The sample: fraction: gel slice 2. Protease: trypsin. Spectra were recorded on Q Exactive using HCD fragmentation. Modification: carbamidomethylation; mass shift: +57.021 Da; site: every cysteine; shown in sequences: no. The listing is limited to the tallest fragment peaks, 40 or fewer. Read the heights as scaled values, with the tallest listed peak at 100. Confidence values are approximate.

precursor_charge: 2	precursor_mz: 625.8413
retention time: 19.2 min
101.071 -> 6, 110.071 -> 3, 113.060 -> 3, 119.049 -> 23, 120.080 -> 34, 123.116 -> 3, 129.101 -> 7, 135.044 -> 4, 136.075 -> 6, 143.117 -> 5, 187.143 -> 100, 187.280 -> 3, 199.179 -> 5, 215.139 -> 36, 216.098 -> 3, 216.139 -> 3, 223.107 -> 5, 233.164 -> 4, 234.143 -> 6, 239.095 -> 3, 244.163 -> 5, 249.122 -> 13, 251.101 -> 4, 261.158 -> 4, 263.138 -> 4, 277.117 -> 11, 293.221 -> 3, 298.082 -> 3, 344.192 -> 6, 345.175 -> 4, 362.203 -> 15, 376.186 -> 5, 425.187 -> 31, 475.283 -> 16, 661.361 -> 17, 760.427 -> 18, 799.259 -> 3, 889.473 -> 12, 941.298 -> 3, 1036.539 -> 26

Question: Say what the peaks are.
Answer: 234.143 y(2) +SK, 475.283 y(4) +LQ, 661.361 y(5) +W, 760.427 y(6) +V, 1036.539 y(8) +FE, 215.139 b(2) +TL, 362.203 b(3) +F, 889.473 b(7), 129.101 y(1)-H2O, 345.175 y(3)-NH3, 344.192 b(3)-H2O, 187.143 a(2), 233.164 internal LF-CO, 249.122 internal FE-CO, 261.158 internal LF, 277.117 internal FE, 376.186 internal FEV, 101.071 imm(Q), 120.080 imm(F)

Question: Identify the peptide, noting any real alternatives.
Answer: TLFEVWLQSK 0.99

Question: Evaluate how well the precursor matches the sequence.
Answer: The m/z should be 625.8426 in theory, so the error is -2.1 ppm.

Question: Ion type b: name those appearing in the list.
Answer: b2, b3 and b7.